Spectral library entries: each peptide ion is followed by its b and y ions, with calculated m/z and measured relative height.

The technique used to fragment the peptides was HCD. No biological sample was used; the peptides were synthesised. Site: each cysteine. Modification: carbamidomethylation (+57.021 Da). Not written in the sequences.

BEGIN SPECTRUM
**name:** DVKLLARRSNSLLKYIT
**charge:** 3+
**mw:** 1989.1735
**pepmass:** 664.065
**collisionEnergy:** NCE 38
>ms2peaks
mz 120.066 intens 7 = y1
mz 215.103 intens 2 = b2
mz 233.150 intens 10 = y2
mz 456.282 intens 4 = b4
mz 577.344 intens 22 = b10++
mz 620.860 intens 6 = b11++
mz 677.402 intens 15 = b12++
mz 711.415 intens 3 = y12++
mz 733.944 intens 28 = b13++
mz 797.991 intens 100 = b14++
mz 879.523 intens 14 = b15++
mz 888.546 intens 1 = y15++
END SPECTRUM

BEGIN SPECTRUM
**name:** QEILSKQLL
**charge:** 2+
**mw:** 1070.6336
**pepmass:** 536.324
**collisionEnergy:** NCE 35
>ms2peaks
mz 132.102 intens 84 = y1
mz 245.186 intens 67 = y2
mz 258.108 intens 95 = b2
mz 371.193 intens 42 = b3
mz 414.235 intens 8 = b7++
mz 470.777 intens 30 = b8++
mz 501.340 intens 41 = y4
mz 588.372 intens 100 = y5
mz 699.404 intens 34 = b6
mz 701.456 intens 62 = y6
mz 814.540 intens 27 = y7
mz 940.546 intens 9 = b8
END SPECTRUM

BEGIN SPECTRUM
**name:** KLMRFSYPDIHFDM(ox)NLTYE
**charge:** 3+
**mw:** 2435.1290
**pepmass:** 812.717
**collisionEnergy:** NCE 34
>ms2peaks
mz 148.060 intens 58 = y1
mz 242.186 intens 2 = b2
mz 311.124 intens 100 = y2
mz 412.171 intens 4 = y3
mz 463.749 intens 6 = b7++
mz 512.276 intens 1 = b8++
mz 525.255 intens 2 = y4
mz 529.328 intens 4 = b4
mz 569.789 intens 11 = b9++
mz 626.331 intens 3 = b10++
mz 694.861 intens 25 = b11++
mz 763.428 intens 5 = b6
mz 768.395 intens 10 = b12++
mz 825.909 intens 24 = b13++
mz 899.426 intens 10 = b14++
mz 926.492 intens 18 = b7
mz 956.448 intens 39 = b15++
mz 1012.990 intens 8 = b16++
mz 1063.514 intens 4 = b17++
mz 1138.571 intens 36 = b9
mz 1251.655 intens 12 = b10
mz 1388.714 intens 5 = b11
END SPECTRUM

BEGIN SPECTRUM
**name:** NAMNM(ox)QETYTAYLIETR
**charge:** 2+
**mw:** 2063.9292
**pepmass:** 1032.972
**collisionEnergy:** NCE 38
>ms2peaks
mz 175.119 intens 41 = y1
mz 186.087 intens 39 = b2
mz 276.167 intens 100 = y2
mz 317.128 intens 32 = b3
mz 405.209 intens 51 = y3
mz 431.171 intens 9 = b4
mz 518.293 intens 47 = y4
mz 578.206 intens 10 = b5
mz 631.377 intens 48 = y5
mz 794.441 intens 52 = y6
mz 865.478 intens 51 = y7
mz 966.525 intens 93 = y8
mz 1129.589 intens 65 = y9
mz 1230.636 intens 82 = y10
mz 1359.679 intens 42 = y11
mz 1487.738 intens 28 = y12
END SPECTRUM